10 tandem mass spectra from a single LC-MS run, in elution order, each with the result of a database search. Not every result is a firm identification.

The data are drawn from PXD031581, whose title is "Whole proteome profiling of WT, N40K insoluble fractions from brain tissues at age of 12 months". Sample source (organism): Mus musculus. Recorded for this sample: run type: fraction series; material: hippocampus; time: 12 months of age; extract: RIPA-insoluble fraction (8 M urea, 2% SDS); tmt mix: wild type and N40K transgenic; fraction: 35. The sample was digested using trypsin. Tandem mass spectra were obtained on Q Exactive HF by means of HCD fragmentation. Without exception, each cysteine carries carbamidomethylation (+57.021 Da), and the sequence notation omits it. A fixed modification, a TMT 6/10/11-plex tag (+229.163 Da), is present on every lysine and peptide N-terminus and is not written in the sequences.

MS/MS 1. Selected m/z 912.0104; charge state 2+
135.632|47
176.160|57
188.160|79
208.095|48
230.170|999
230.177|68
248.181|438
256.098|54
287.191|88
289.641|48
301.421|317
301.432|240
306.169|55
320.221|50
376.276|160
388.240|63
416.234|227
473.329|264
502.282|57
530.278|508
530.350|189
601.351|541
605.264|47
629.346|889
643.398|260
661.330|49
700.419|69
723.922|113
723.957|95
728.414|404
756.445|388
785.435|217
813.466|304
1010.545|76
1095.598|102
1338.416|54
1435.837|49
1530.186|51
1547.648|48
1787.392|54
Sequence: GEGGVVGPQGP(ox)P(ox)GPK (confidence 90%)
Ion assignments:
| m/z | ion |
|---|---|
| 230.170 | whole tag |
| 629.346 | b5 |
| 601.351 | a5 |
| 530.278 | b4 |
| 728.414 | b6 |
| 756.445 | y5 |
| 813.466 | y6 |
| 473.329 | y2 |
| 643.398 | y4 |
| 416.234 | b2 |
| 785.435 | b7 |
| 530.350 | y3 |
| 376.276 | y1 |
| 1095.598 | y9 |
| 287.191 | b1 |
| 1010.545 | b9 |
| 700.419 | a6 |
| 388.240 | a2 |
| 502.282 | a4 |

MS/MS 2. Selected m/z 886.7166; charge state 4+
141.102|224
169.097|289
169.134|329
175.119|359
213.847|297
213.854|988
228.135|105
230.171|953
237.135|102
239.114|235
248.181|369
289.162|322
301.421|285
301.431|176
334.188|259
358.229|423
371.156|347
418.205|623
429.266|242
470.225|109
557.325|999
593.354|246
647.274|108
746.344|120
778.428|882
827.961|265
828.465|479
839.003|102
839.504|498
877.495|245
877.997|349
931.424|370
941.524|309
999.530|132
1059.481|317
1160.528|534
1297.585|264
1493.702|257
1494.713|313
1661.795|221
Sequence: QAQPSSKPASDVVQPAPVHTQGQVNDENR via the M+1 peak (confidence 99%)
Ion assignments:
| m/z | ion |
|---|---|
| 557.325 | b3 |
| 230.171 | whole tag |
| 778.428 | b11(2+) |
| 418.205 | y3 |
| 1160.528 | y10 |
| 828.465 | b12(2+) M+1 |
| 358.229 | b1 |
| 931.424 | y8 |
| 175.119 | y1 |
| 877.997 | b13(2+) M+1 |
| 371.156 | int PASD |
| 289.162 | y2 |
| 1059.481 | y9 |
| 1494.713 | y13 M+1 |
| 941.524 | b14(2+) |
| 169.097 | int PA |
| 827.961 | b12(2+) |
| 1297.585 | y11 |
| 334.188 | int PVH |
| 1493.702 | y13 |
| 593.354 | b7(2+) |
| 877.495 | b13(2+) |
| 429.266 | b2 |
| 239.114 | int HT |
| 141.102 | int PA-28 |
| 1661.795 | y15 |
| 746.344 | y6 |
| 470.225 | int PASDV |
| 647.274 | y5 |
| 228.135 | int VQ |
| 237.135 | int VH |

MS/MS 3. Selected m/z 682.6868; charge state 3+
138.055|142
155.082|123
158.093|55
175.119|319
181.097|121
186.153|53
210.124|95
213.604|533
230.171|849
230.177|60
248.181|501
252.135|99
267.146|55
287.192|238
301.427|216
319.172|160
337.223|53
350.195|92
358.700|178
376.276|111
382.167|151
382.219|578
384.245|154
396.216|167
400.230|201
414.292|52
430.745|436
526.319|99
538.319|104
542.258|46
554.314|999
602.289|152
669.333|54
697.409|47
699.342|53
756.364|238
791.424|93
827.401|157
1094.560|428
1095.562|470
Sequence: GPP(ox)GPM(ox)GPPGLAGPPGESGR (confidence 30%) / anything else (confidence 70%)
Ion assignments:
| m/z | ion |
|---|---|
| 554.314 | b4 |
| 230.171 | whole tag |
| 1095.562 | y12 M+1 |
| 1094.560 | y12 |
| 175.119 | y1 |
| 287.192 | b1 |
| 756.364 | y8 |
| 319.172 | y3 |
| 827.401 | y9 |
| 384.245 | b2 |
| 602.289 | y6 |
| 526.319 | a4 |
| 252.135 | int GPP |
| 791.424 | b7-64 |
| 158.093 | y1-17 |
| 699.342 | y7 |

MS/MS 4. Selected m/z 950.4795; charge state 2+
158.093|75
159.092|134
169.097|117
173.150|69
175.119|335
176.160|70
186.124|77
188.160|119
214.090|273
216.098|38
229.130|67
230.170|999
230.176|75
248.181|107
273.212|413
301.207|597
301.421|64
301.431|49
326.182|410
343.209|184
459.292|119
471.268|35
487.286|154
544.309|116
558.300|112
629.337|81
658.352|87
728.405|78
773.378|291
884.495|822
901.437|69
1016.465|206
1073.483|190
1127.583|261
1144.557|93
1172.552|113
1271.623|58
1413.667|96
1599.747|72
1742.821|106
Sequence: AWGNN(deam)QDGVVASQPAR (confidence 99%)
Ion assignments:
| m/z | ion |
|---|---|
| 230.170 | whole tag |
| 884.495 | y9 |
| 301.207 | b1 |
| 273.212 | a1 |
| 326.182 | y3-17 |
| 175.119 | y1 |
| 773.378 | b5 |
| 1127.583 | y11 |
| 1016.465 | b7 |
| 1073.483 | b8 |
| 343.209 | y3 |
| 487.286 | b2 |
| 159.092 | imm W |
| 459.292 | a2 |
| 169.097 | int PA |
| 544.309 | b3 |
| 1172.552 | b9 |
| 558.300 | y5 |
| 1413.667 | y14 |
| 1144.557 | a9 |
| 658.352 | b4 |
| 629.337 | y6 |
| 728.405 | y7 |
| 158.093 | y1-17 |
| 1599.747 | y15 |
| 901.437 | b6 |
| 229.130 | y2-17 |
| 1271.623 | b10 |
| 216.098 | int SQ |
| 471.268 | y4 |

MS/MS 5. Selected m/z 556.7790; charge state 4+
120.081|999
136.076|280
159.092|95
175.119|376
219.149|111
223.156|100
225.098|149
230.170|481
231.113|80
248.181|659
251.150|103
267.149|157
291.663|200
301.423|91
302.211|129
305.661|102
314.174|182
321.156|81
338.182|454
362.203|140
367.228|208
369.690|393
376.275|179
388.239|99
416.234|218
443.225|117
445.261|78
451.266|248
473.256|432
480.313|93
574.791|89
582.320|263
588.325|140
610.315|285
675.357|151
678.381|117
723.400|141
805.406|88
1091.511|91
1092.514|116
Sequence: GEGHQFFVGTEESHIYR via the M+2 peak (confidence 99%)
Ion assignments:
| m/z | ion |
|---|---|
| 120.081 | imm F |
| 230.170 | whole tag |
| 338.182 | y2 |
| 473.256 | b3 |
| 369.690 | b5(2+) |
| 175.119 | y1 |
| 610.315 | b4 |
| 136.076 | imm Y |
| 582.320 | a4 |
| 451.266 | y3 |
| 416.234 | b2 |
| 675.357 | y5 |
| 225.098 | int SH |
| 588.325 | y4 |
| 443.225 | b6(2+) |
| 1092.514 | y9 M+1 |
| 251.150 | int HI |
| 305.661 | b4(2+) |
| 223.156 | int HI-28 |
| 388.239 | a2 |
| 1091.511 | y9 |
| 321.156 | y2-17 |
| 445.261 | a3 |

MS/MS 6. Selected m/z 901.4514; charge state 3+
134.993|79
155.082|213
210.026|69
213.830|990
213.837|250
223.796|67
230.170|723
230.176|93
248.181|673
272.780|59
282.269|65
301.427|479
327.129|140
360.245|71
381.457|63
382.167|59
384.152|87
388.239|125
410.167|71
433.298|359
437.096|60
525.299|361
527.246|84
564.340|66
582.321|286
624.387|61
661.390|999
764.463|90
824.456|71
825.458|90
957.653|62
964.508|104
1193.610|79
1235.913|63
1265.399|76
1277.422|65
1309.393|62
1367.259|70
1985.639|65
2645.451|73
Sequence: SAHGPLGDSAAAGPGGDTEYPMGK via the M+1 peak (confidence 90%)
Ion assignments:
| m/z | ion |
|---|---|
| 661.390 | y4 |
| 230.170 | whole tag |
| 525.299 | b3 |
| 433.298 | y2 |
| 582.321 | b4 |
| 327.129 | int PGGD |
| 388.239 | b2 |
| 964.508 | b8 |
| 825.458 | y5 M+1 |
| 1193.610 | b11 |
| 824.456 | y5 |
| 360.245 | a2 |
| 564.340 | y3 |

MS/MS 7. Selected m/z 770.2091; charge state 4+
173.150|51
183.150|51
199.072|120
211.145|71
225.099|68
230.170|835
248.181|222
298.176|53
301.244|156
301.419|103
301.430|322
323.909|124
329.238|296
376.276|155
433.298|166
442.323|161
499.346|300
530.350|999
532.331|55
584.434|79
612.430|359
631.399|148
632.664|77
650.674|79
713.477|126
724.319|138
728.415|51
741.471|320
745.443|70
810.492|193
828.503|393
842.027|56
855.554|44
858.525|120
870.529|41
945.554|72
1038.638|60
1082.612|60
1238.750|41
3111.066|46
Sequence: VLGLESPLISSKPQSHSLNTPGK via the M+1 peak (confidence 99%)
Ion assignments:
| m/z | ion |
|---|---|
| 530.350 | y3 |
| 230.170 | whole tag |
| 828.503 | b6 |
| 612.430 | b4 |
| 741.471 | b5 |
| 499.346 | b3 |
| 329.238 | b1 |
| 810.492 | b6-18 |
| 433.298 | y2 |
| 442.323 | b2 |
| 301.244 | a1 |
| 376.276 | y1 |
| 631.399 | y4 |
| 713.477 | a5 |
| 858.525 | y6 |
| 584.434 | a4 |
| 945.554 | y7 |
| 211.145 | int PL |
| 745.443 | y5 |
| 225.099 | int SH |
| 1082.612 | y8 |
| 1038.638 | b8 |
| 842.027 | b12(2+) |
| 532.331 | int SSK |
| 298.176 | int SPL |
| 728.415 | y5-17 |
| 183.150 | int PL-28 |
| 855.554 | int PLISSK |
| 1238.750 | b10 |

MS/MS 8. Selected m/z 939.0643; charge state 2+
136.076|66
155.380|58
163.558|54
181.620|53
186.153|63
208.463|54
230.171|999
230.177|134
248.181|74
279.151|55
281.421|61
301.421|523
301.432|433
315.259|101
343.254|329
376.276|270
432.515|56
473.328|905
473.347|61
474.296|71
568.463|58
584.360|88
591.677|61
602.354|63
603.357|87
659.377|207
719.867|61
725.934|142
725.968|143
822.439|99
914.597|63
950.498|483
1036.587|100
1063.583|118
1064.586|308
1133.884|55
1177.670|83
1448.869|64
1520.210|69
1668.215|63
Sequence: LMQGYQIIVQPK via the M+1 peak (confidence 99%)
Ion assignments:
| m/z | ion |
|---|---|
| 230.171 | whole tag |
| 473.328 | y2 |
| 950.498 | b6 |
| 343.254 | b1 |
| 1064.586 | b7 M+1 |
| 376.276 | y1 |
| 659.377 | b4 |
| 1063.583 | b7 |
| 315.259 | a1 |
| 822.439 | b5 |
| 584.360 | y3-17 |
| 603.357 | b3 M+1 |
| 474.296 | b2 |
| 136.076 | imm Y |
| 602.354 | b3 |

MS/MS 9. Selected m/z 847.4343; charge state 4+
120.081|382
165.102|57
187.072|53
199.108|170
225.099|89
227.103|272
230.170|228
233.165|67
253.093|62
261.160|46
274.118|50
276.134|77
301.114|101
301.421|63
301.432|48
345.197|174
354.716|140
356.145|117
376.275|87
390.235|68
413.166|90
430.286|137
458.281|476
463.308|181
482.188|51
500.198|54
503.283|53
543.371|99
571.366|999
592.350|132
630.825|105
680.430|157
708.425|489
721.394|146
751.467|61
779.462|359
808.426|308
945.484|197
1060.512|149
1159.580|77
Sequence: DLLHAPEEGSFIFQNGEIVDHSEESK via the M+1 peak (confidence 90%) / DLLHAPEEGSFIFQN(deam)GEIVDHSEESK (confidence 10%)
The extra dalton could be deamidation or an isotope peak.
Ion assignments (top candidate):
| m/z | ion |
|---|---|
| 571.366 | b3 |
| 708.425 | b4 |
| 458.281 | b2 |
| 120.081 | imm F |
| 779.462 | b5 |
| 808.426 | y5 |
| 227.103 | int PE |
| 230.170 | whole tag |
| 945.484 | y6 |
| 463.308 | y2 |
| 345.197 | b1 |
| 199.108 | int PE-28 |
| 680.430 | a4 |
| 1060.512 | y7 |
| 721.394 | y4 |
| 354.716 | b4(2+) |
| 430.286 | a2 |
| 592.350 | y3 |
| 356.145 | int PEE |
| 630.825 | b10-18(2+) |
| 301.114 | int NGE |
| 543.371 | a3 |
| 413.166 | int PEEG |
| 225.099 | int HS |
| 376.275 | y1 |
| 276.134 | int FQ |
| 1159.580 | y8 |
| 390.235 | b5(2+) |
| 233.165 | int FI-28 |
| 253.093 | int DH |
| 751.467 | a5 |
| 500.198 | int PEEGS |
| 503.283 | b7(2+) |
| 187.072 | int EG |
| 261.160 | int FI |

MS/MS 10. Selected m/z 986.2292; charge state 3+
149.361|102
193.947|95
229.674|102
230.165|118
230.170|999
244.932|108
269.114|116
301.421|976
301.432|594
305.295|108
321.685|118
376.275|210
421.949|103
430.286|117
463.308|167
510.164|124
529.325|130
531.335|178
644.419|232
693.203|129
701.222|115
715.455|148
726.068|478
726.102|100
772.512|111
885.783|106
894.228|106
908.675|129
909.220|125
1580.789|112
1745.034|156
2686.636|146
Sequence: SITIANQTNCPLYVTKVMSK via the M+1 peak (confidence 85%) / anything else (confidence 15%)
Ion assignments:
| m/z | ion |
|---|---|
| 230.170 | whole tag |
| 644.419 | b4 |
| 376.275 | y1 |
| 531.335 | b3 |
| 463.308 | y2 |
| 715.455 | b5 |
| 430.286 | b2 |